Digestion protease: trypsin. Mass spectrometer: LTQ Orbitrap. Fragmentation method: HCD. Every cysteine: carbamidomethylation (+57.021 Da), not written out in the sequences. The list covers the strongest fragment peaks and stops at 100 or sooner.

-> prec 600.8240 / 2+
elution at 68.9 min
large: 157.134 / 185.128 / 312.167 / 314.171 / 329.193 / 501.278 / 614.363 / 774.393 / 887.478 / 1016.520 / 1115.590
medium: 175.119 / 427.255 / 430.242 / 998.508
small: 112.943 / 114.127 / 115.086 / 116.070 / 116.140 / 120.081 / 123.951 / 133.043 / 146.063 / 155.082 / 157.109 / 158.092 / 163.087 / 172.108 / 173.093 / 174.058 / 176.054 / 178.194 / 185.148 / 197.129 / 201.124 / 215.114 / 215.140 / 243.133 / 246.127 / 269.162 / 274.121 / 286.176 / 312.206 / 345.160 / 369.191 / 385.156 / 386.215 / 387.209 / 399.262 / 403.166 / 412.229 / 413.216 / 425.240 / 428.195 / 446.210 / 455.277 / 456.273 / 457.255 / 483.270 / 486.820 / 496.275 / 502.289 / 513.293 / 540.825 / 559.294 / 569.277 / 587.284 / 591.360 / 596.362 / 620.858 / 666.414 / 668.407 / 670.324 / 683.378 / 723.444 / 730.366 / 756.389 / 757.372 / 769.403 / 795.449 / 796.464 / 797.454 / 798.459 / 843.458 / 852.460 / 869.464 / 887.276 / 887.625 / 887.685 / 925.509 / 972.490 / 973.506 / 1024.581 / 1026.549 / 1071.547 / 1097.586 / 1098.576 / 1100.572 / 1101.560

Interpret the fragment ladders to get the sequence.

The precursor is at m/z 600.8240, its charge is 2+, and its neutral mass is 1199.633 Da.

Starting from water plus a proton (19.018), the y series reads from the C-terminus:
y1 175.119: +156.101 = R
y3 329.193: +154.074 = possibly G + P
y4 430.242: +101.049 = T
y5 501.278: +71.036 = A
y6 614.363: +113.085 = L/I
y7 774.393: +160.030 = C(+57.02)
y8 887.478: +113.085 = L/I
y9 1016.520: +129.042 = E
y10 1115.590: +99.070 = V
Gap from the last y ion to MH+: 85.05 = G with the terminal +28.03

b ions in order from the N-terminus, measured from a proton (1.007):
b2 185.128: +184.121 = possibly A + L/I
b3 314.171: +129.043 = E
b4 427.255: +113.084 = L/I
b5 587.284: +160.029 = C(+57.02)

Together the steps give [Dimethyl]-GVELCLAT[154.074]R, with each open stretch written as its mass. Mass does not tell L from I, so L stands for either.

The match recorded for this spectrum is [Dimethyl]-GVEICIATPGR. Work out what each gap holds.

The gap of 154.074 is PG, calculated 154.074.
Its calculated mass is 1199.633 Da, and the precursor gives 1199.633.

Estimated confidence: 90%
Annotated peaks: 314.171 (b3); 774.393 (y7); 157.134 (a2); 1016.520 (y9); 1115.590 (y10); 887.478 (y8); 185.128 (b2); 501.278 (y5); 614.363 (y6); 329.193 (y3); 312.167 (y3-NH3); 175.119 (y1); 427.255 (b4); 430.242 (y4); 998.508 (y9-H2O); 587.284 (b5); 399.262 (a4); 274.121 (internal IC); 286.176 (a3); 246.127 (internal IC-CO); 385.156 (internal EIC-H2O); 756.389 (y7-H2O); 345.160 (internal CIA); 483.270 (y5-H2O); 403.166 (internal EIC); 559.294 (a5); 133.043 (Imm-C(cam)); 413.216 (y4-NH3); 215.140 (internal EI-CO); 446.210 (internal CIAT); 757.372 (y7-NH3); 1097.586 (y10-H2O); 243.133 (internal EI); 387.209 (internal ICI); 157.109 (y1-H2O); 158.092 (y1-NH3); 155.082 (internal PG); 869.464 (y8-H2O); 569.277 (b5-H2O); 173.093 (internal AT); 215.114 (y2-NH3); 412.229 (y4-H2O)